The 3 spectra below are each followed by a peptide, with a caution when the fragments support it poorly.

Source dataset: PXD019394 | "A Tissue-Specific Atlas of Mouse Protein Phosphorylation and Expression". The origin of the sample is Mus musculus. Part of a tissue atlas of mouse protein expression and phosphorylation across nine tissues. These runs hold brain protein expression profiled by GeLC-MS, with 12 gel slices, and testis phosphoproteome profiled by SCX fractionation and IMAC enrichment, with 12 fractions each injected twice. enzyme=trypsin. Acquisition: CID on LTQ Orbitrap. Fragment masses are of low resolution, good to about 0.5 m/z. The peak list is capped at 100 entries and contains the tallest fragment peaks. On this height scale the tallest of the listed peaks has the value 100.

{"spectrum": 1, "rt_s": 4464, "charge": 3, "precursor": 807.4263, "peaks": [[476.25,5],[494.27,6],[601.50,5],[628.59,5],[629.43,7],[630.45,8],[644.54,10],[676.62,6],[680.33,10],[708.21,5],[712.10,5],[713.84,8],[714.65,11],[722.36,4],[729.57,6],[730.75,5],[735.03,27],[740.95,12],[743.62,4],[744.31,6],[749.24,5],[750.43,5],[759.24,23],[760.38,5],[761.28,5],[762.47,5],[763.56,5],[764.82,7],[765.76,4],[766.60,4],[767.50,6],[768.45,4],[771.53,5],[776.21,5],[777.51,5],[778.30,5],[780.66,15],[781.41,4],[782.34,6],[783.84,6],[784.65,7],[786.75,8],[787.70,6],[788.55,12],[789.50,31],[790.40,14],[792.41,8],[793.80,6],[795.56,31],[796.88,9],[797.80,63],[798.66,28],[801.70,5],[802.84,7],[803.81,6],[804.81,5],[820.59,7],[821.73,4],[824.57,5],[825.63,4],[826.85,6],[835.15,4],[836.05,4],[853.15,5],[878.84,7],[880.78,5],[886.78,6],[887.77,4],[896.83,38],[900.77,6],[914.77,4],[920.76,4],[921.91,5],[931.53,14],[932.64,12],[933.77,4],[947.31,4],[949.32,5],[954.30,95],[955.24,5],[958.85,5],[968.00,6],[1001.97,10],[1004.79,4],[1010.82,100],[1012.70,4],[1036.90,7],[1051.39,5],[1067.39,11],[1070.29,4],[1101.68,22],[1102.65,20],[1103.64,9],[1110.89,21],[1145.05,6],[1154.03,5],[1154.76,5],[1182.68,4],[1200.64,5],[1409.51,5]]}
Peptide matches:
1. LSSIIDC[Propionamide]TGTASYHGFLPVLVR (0.85)
Organism: Mus musculus
Explained peaks: 1200.64 [y10] | 644.54 [y11 2+] | 680.33 [y12 2+] | 759.24 [y14 2+] | 896.83 [y16 2+] | 954.30 [y17 2+] | 1010.82 [y18 2+] | 1067.39 [y19 2+] | 1110.89 [y20 2+] | 740.95 [y20 3+] | 629.43 [b6] | 789.50 [b15 2+] | 1101.68 [y20-H2O 2+] | 780.66 [b15-H2O 2+] | 1001.97 [y18-NH3 2+ or y18-H2O 2+]

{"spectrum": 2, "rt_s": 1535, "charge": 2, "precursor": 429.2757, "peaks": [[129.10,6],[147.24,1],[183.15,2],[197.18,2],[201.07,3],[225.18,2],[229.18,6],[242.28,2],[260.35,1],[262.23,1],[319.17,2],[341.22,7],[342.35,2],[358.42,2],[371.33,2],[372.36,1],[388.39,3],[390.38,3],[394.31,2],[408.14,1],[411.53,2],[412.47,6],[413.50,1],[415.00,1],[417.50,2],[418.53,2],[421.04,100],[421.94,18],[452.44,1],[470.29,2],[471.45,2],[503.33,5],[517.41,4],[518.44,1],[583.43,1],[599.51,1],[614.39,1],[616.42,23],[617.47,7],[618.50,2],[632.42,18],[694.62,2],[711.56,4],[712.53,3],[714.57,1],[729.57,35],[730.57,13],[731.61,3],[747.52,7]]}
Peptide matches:
1. KLVEQLK (0.90)
Explained peaks: 388.39 [y3] | 517.41 [y4] | 616.42 [y5] | 729.57 [y6] | 341.22 [b3] | 225.18 [b2-NH3] | 518.44 [y4 isotope] | 617.47 [y5 isotope] | 730.57 [y6 isotope]

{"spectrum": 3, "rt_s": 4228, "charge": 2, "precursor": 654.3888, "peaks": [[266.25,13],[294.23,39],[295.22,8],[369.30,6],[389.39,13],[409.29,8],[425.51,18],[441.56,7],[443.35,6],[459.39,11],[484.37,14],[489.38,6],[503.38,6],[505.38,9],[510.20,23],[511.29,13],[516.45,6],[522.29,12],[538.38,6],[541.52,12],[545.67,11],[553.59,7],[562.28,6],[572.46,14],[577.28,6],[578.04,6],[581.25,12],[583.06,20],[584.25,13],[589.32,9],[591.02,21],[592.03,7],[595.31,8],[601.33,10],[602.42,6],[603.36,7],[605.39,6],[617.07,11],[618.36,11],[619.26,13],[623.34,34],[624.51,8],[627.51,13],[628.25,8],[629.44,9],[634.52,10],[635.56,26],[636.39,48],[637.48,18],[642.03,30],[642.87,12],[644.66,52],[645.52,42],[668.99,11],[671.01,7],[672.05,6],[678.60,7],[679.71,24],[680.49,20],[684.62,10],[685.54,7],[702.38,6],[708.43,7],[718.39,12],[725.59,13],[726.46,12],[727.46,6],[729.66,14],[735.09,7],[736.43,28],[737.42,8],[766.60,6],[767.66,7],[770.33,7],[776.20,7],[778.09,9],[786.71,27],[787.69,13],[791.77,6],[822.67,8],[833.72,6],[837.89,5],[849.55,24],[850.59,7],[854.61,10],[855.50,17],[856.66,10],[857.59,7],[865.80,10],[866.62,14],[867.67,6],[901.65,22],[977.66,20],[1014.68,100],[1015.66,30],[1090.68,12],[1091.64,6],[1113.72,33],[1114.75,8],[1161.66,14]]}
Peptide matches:
1. H[Carbamidomethyl]VLDTLIQLAK (0.80)
2. [Carbamidomethyl]-HVLDTLIQLAK (0.10)
Too few site-determining ions to place the modification firmly.
Organism: Mus musculus
Explained peaks (best match): 459.39 [y4] | 572.46 [y5] | 786.71 [y7] | 901.65 [y8] | 1014.68 [y9] | 1113.72 [y10] | 294.23 [b2] | 522.29 [b4] | 623.34 [b5] | 736.43 [b6] | 849.55 [b7] | 977.66 [b8] | 1090.68 [b9] | 1161.66 [b10] | 389.39 [b3-H2O] | 605.39 [b5-H2O] | 718.39 [b6-H2O] | 266.25 [a2] | 708.43 [a6] | 624.51 [b5 isotope] | 737.42 [b6 isotope] | 787.69 [y7 isotope] | 850.59 [b7 isotope] | 1015.66 [y9 isotope] | 1091.64 [b9 isotope] | 1114.75 [y10 isotope]